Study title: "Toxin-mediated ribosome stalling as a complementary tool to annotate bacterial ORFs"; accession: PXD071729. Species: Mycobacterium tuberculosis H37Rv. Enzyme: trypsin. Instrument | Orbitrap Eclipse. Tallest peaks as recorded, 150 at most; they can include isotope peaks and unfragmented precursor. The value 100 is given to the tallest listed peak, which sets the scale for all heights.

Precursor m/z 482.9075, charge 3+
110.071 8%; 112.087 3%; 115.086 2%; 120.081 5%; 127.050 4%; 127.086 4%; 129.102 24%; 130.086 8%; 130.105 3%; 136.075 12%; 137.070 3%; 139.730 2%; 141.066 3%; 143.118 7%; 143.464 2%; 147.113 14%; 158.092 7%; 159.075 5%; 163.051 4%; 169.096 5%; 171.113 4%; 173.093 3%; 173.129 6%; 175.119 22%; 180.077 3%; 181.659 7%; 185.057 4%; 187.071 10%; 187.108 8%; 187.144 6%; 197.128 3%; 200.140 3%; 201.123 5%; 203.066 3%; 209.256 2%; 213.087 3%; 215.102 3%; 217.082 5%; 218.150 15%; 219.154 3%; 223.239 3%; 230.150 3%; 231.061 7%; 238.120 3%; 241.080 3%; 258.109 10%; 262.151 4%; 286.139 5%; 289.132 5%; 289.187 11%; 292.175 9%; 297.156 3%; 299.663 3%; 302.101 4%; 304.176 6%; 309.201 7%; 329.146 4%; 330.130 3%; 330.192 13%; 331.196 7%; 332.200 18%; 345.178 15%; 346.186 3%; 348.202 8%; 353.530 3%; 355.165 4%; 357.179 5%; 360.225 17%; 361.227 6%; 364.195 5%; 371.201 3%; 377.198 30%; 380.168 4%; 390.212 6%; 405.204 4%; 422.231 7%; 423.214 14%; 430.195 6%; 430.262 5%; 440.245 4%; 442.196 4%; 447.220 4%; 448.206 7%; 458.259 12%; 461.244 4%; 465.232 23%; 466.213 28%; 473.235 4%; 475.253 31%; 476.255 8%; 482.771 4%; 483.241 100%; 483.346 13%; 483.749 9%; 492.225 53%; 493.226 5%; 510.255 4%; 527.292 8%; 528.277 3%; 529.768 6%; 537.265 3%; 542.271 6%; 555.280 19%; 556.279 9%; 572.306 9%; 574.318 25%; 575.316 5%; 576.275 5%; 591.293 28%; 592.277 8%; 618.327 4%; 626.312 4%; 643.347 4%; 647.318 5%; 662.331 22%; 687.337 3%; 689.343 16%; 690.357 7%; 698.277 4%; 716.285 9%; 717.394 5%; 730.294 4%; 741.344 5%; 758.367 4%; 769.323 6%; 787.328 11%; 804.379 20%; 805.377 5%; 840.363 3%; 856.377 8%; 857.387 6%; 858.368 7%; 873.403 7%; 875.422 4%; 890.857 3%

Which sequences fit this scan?
KTDLNAN(+0.98)DVDAAAK, probability 0.99

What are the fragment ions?
475.253 → y5+
574.318 → y6+
129.102 → y1-H2O+
804.379 → y8+
555.280 → b5-NH3+
360.225 → y4+
689.343 → y7+
345.178 → b3+
218.150 → y2+
147.113 → y1+
458.259 → b4+
289.187 → y3+
258.109 → DAA internal
572.306 → b5+
556.279 → b5-NH3+ iso1
476.255 → y5+ iso1
130.086 → y1-NH3+
856.377 → b8-NH3+
873.403 → b8+
858.368 → y9-NH3+
857.387 → b8-NH3+ iso1
361.227 → y4+ iso1
575.316 → y6+ iso1
805.377 → y8+ iso1
357.179 → VDAA internal
741.344 → b7-NH3+
201.123 → y2-NH3+
286.139 → VDA internal
643.347 → b6+
875.422 → y9+
758.367 → b7+
626.312 → b6-NH3+
329.146 → DAAA internal
440.245 → b4-H2O+
302.101 → AN(+0.98)D internal
330.130 → N(+0.98)DV internal
230.150 → b2+
200.140 → y2-H2O+
130.105 → y1-H2O+ iso1
219.154 → y2+ iso1
173.093 → b3++